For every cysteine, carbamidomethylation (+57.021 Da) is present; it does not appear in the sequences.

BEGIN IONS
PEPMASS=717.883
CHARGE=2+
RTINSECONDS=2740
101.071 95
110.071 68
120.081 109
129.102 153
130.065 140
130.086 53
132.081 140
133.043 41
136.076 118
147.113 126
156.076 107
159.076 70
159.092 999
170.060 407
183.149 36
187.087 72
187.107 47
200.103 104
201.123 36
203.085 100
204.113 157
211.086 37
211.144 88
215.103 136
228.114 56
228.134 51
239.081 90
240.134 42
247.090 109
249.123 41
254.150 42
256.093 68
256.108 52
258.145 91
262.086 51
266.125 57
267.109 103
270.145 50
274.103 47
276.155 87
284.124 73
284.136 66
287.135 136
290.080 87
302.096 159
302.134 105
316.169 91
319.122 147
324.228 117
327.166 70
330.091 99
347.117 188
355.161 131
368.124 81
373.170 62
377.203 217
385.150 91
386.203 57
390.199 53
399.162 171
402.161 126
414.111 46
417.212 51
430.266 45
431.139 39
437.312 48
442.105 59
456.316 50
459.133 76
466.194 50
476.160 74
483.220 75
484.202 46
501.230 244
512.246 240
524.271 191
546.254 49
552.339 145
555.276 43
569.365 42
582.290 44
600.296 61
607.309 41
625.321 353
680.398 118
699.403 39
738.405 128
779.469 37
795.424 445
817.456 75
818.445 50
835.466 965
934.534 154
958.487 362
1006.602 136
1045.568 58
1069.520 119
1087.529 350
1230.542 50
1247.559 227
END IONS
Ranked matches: {"VDSAQVPLILDQH": 0.99}
Theoretical neutral mass: 1433.7514 Da; Intensity explained: 33%; Bond coverage: 9 of 12; Taxon: Homo sapiens; Observed mass: 1433.751 Da; Order not shown by the fragments: V1-D2, P7-I9
Annotated peaks: {"835.47": "y_7", "501.23": "b_5", "512.25": "y_4", "399.16": "y_3", "934.53": "y_8", "552.34": "internal PLILD", "215.10": "b_2", "287.14": "internal SAQ", "355.16": "b_4-H2O", "402.16": "internal DSAQ", "680.40": "internal PLILDQ", "324.23": "internal PLI", "156.08": "y_1", "302.13": "b_3", "267.11": "y_2-NH3", "101.07": "Q immonium", "817.46": "y_7-H2O", "483.22": "b_5-H2O", "284.12": "b_3-H2O", "256.09": "internal DSA-H2O", "110.07": "H immonium", "284.14": "y_2", "373.17": "b_4", "600.30": "b_6", "1045.57": "y_9-NH3", "386.20": "internal SAQV", "266.13": "y_2-H2O", "818.45": "y_7-NH3", "437.31": "internal PLIL", "274.10": "internal DSA", "187.11": "a_2", "484.20": "b_5-NH3", "582.29": "b_6-H2O"}

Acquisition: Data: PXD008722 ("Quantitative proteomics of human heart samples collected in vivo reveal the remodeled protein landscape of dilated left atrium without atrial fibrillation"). Sampled organism(s): Homo sapiens. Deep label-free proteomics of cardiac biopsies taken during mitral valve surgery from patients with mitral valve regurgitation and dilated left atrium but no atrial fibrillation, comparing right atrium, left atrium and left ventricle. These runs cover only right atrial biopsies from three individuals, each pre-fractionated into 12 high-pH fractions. The sample: material: right atrium biopsy; clinical group: mitral valve regurgitation; fraction: 7. The peptides result from digestion with trypsin. Note that the data were acquired on Q Exactive with HCD fragmentation.